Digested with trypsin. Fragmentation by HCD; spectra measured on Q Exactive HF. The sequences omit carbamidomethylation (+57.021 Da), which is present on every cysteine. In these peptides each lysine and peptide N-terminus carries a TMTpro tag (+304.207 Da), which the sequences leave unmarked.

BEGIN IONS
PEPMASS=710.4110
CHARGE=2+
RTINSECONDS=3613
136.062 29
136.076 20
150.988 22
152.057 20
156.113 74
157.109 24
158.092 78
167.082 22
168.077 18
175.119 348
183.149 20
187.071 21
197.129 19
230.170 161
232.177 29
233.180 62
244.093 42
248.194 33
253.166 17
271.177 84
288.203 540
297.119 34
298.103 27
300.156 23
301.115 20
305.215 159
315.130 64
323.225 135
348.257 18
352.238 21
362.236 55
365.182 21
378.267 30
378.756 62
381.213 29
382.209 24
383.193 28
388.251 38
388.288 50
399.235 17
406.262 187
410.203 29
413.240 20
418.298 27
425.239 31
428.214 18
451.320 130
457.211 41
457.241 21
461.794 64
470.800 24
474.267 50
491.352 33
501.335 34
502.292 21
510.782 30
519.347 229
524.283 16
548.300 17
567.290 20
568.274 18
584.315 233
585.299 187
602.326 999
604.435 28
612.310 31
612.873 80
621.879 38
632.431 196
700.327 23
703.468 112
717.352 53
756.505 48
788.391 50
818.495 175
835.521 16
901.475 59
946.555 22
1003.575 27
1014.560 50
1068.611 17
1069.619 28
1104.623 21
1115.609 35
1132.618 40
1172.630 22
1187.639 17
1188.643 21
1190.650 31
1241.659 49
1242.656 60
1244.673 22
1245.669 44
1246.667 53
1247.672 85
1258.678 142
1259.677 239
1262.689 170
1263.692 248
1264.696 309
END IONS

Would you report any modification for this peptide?
Modifications to report: none.

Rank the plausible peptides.
TLLADQGEIR - 99%

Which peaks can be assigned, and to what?
mz,ion
175.119,y1
288.203,y2
474.267,y4
602.326,y5
717.352,y6
788.391,y7
901.475,y8
1014.560,y9
406.262,b1
519.347,b2
632.431,b3
703.468,b4
818.495,b5
946.555,b6
1003.575,b7
1132.618,b8
157.109,y1-18
158.092,y1-17
271.177,y2-17
399.235,y3-18
457.241,y4-17
584.315,y5-18
585.299,y5-17
700.327,y6-17
501.335,b2-18
378.267,a1
491.352,a2
604.435,a3
1104.623,a8
187.071,int. AD
244.093,int. DQ
300.156,int. LAD
301.115,int. DQG
315.130,int. ADQ
413.240,int. LLAD
428.214,int. LADQ
305.215,cleaved tag

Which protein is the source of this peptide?
Metastasis-associated protein MTA2 (Mta2, Q9R190), residues 139 to 148.

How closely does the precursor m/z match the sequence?
The mass error is +1.5 ppm, as the calculated m/z is 710.4100.

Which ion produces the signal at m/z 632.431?
Assignment for m/z 632.431: b3, i.e. the first 3 residues (TLL), charge 1+.